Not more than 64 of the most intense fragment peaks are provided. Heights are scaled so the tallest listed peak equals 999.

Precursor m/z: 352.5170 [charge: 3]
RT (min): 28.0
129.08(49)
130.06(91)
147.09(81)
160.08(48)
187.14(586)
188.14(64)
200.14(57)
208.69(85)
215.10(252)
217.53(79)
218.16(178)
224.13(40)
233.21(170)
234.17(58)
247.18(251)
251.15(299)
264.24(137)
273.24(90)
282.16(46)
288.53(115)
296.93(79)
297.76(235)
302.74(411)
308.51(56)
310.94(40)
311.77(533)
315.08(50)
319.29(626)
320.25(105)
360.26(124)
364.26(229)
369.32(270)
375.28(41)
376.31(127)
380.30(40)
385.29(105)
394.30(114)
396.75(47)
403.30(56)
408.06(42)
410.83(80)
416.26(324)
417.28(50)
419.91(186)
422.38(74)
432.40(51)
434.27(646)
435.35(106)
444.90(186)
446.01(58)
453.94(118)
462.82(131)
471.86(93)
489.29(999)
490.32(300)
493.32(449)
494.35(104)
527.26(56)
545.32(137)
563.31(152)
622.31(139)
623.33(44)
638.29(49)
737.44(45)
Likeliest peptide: IHLEEDTAK, probability 99%
Mods: none | Calculated monoisotopic mass: 1054.5295 Da | Error: -0.3 ppm | Share of listed intensity explained: 52% | Backbone bonds with an ion: 8 of 8 | Observed mass: 1054.529 Da | Residues the ladder does not order: none
Peaks accounted for: 129.08 [y(1)-H2O], 147.09 [y(1)], 200.14 [y(2)-H2O], 218.16 [y(2)], 233.21 [b(2)-H2O], 247.18 [b(4)^2], 251.15 [b(2)], 282.16 [y(5)^2], 302.74 [b(5)-H2O^2], 311.77 [b(5)^2], 319.29 [y(3)], 360.26 [b(6)-H2O^2], 364.26 [b(3)], 369.32 [b(6)^2], 403.30 [y(7)^2], 410.83 [b(7)-H2O^2], 419.91 [b(7)^2], 434.27 [y(4)], 435.35 [y(4) M+1], 471.86 [y(8)^2], 493.32 [b(4)], 494.35 [b(4) M+1], 545.32 [y(5)-H2O], 563.31 [y(5)], 622.31 [b(5)], 623.33 [b(5) M+1], 737.44 [b(6)]

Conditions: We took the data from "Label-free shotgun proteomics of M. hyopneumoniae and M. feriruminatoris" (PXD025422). Species in the dataset: Mesomycoplasma hyopneumoniae 232 and Mycoplasma feriruminatoris. Experimental condition: strain: 232; material: cells; medium: Hayflick medium without glucose with 0.5% sodium pyruvate; time: 48 h growth. The digest was prepared with trypsin. Acquired on LTQ Orbitrap Velos with CID. Low-resolution MS/MS; allow 0.5 m/z on fragment masses.